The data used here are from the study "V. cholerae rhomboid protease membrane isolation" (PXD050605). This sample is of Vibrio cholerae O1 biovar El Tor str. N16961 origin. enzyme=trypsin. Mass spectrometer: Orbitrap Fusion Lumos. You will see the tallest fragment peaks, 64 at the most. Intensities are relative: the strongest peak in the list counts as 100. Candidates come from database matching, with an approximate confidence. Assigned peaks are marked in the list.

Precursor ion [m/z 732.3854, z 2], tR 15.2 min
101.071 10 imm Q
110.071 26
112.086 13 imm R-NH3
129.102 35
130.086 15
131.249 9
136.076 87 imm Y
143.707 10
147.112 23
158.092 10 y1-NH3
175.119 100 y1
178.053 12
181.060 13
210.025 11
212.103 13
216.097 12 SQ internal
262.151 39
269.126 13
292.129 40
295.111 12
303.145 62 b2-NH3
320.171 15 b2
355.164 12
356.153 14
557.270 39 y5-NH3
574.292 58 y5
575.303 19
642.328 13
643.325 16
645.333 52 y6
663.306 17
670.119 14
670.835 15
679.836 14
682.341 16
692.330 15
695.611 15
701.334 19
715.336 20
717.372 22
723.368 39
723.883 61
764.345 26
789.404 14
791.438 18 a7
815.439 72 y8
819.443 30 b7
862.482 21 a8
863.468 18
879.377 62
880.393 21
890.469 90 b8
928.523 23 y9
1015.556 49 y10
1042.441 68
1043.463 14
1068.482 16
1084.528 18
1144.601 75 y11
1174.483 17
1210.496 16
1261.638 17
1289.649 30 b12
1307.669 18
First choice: YRESLGIAPSSQR (99%)
Mods: none; Formula: C62H102N20O21; Share of listed intensity explained: 48%; Bond coverage: 7 of 12; Source protein: RNA polymerase sigma-54 factor (VC_2529, Q9KP49); Organism: Vibrio cholerae
Probable second peptide in the scan: AGYMYDTSAQDSR (2+, m/z 732.81): y2 262.15, b3 292.13, y6 663.31, y8 879.38, y9 1042.44